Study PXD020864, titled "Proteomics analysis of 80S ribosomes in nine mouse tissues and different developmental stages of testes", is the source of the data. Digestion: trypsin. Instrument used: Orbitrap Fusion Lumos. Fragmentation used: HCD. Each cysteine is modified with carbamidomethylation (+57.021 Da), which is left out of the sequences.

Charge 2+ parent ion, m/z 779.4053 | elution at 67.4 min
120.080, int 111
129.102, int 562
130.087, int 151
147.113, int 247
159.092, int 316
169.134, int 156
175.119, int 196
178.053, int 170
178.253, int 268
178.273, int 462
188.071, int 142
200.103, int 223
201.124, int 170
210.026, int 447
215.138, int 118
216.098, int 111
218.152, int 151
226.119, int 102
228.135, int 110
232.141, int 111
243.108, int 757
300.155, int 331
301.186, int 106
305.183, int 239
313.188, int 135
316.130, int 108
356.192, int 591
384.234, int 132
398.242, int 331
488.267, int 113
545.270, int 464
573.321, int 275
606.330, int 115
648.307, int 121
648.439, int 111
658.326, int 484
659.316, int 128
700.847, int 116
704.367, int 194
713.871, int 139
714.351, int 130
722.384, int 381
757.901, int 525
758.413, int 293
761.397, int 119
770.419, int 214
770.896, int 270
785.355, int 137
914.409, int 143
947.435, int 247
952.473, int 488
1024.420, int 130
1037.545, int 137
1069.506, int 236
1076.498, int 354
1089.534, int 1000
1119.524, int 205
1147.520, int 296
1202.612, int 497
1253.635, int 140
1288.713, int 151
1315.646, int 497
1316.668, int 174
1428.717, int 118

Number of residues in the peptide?
Its length is 14 residues.

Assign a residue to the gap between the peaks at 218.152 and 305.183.
Observed difference: 87.031. Matching residue: serine (S). Residue mass: 87.032.

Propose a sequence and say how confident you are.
{"(carb)-AQIIHDSFNLASAK": "90%"}

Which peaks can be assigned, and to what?
immonium F = 120.080, y1-H2O = 129.102, y1-NH3 = 130.087, y1 = 147.113, y2-NH3 = 201.124, y2 = 218.152, b2 = 243.108, y3 = 305.183, b3 = 356.192, y10^2+ = 545.270, b5 = 606.330, y13-NH3^2+ = 713.871, y13^2+ = 722.384, parent-NH3^2+ = 770.896, y9 = 952.473, b9 = 1069.506, y10 = 1089.534, y11 = 1202.612, b11 = 1253.635

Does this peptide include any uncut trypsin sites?
None.

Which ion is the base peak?
At m/z 1089.534 the ion is y10, which denotes the last 10 residues (HDSFNLASAK), charge 1+.

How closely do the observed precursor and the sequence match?
The m/z should be 779.4046 in theory, so the error is +0.9 ppm.